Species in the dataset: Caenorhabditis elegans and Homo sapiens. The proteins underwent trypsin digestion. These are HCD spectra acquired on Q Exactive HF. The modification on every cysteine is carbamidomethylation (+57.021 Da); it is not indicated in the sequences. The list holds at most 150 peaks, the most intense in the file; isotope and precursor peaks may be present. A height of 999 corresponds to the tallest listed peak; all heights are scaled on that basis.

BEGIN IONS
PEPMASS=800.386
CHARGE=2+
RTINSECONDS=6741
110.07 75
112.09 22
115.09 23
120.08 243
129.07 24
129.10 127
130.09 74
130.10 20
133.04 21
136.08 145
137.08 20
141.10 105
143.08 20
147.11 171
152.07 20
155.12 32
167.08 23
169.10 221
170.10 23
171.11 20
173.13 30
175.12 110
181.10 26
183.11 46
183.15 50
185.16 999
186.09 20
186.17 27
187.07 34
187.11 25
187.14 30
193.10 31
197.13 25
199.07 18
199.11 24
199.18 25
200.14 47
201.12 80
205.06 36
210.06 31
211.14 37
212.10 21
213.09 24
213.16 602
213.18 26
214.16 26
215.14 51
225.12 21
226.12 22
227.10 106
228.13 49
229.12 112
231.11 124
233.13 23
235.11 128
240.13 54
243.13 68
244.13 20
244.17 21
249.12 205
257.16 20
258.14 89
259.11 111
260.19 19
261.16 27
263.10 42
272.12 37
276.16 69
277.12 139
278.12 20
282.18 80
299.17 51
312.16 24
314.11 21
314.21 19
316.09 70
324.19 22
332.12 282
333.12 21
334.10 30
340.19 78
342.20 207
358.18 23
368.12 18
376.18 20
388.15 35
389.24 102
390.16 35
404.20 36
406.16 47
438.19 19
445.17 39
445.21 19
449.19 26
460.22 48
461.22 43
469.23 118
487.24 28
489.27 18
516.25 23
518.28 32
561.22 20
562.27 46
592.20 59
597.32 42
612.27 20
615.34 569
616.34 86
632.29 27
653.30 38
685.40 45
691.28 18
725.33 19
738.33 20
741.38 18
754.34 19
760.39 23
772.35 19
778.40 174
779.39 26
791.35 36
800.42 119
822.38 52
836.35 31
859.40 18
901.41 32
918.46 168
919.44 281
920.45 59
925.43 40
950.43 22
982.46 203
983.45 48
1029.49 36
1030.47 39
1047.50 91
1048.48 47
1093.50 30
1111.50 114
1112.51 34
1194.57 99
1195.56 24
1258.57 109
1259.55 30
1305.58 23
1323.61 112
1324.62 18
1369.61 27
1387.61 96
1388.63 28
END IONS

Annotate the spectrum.
y1 147.11
y2 276.16
y3 389.24
y4 518.28
y5 615.34
y6 778.40
y7 925.43
y8 982.46
y9 1111.50
y10 1258.57
y11 1387.61
b2 213.16
b3 342.20
b4 489.27
b7 822.38
y1-H2O 129.10
y1-NH3 130.09
y2-H2O 258.14
y5-H2O 597.32
y6-H2O 760.39
y8-CH4SO 918.46
y9-CH4SO 1047.50
y9-H2O 1093.50
y10-CH4SO 1194.57
y11-CH4SO 1323.61
y11-H2O 1369.61
b3-H2O 324.19
a2 185.16
a3 314.21
int. EG 187.07
int. PE-CO 199.11
int. VE-CO 201.12
int. GM(+15.99) 205.06
int. EL-CO 215.14
int. EL-H2O 225.12
int. PE 227.10
int. VE 229.12
int. EL 243.13
int. EF-CO 249.12
int. EF-H2O 259.11
int. EF 277.12
int. EGM(+15.99)-H2O 316.09
int. EGM(+15.99) 334.10
int. PEL 340.19
int. EFE-H2O 388.15
int. YPE 390.16
int. EFE 406.16
int. PELE 469.23
imm. F 120.08
imm. Y 136.08
imm. Y isotope 137.08
a2 isotope 186.17
b2 isotope 214.16
y5 isotope 616.34
y9 isotope 1112.51
y10-CH4SO isotope 1195.56
y11-CH4SO isotope 1324.62
y11 isotope 1388.63

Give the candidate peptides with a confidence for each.
1. LVEFEGM(+15.99)YPELEK [99%]

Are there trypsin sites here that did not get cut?
There are none.

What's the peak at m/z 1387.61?
The signal at m/z 1387.61 corresponds to y11, namely the last 11 residues (EFEGMYPELEK), charge 1+.

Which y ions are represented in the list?
y1, y2, y3, y4, y5, y6, y7, y8, y9, y10 and y11.

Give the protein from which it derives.
Guanosine-3',5'-bis(diphosphate) 3'-pyrophosphohydrolase MESH1 (CELE_ZK909.3, O18307, Caenorhabditis elegans), residues 10 to 22.